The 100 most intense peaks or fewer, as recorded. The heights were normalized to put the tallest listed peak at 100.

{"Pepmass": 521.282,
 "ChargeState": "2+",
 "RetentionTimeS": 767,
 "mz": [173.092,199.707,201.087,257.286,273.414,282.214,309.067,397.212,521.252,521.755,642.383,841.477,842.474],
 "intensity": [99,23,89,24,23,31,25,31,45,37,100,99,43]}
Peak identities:
642.383: y6
841.477: y9
201.087: b2
173.092: a2
842.474: y9 iso1
Suggested sequence: AEAGAPLADVK [tentative]
Neutral mass: 1040.549 Da

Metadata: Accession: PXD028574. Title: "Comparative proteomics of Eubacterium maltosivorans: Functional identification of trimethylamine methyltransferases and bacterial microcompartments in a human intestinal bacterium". Organism: Eubacterium maltosivorans. Experimental condition: material: cells; medium: basal medium with 2.5 g/L peptone and 2.5 g/L yeast extract; treatment: betaine; dose: 20 mM; time: late exponential phase. Digestion was done with trypsin. For these measurements the instrument was Orbitrap Exploris 480 and fragmentation was done by HCD.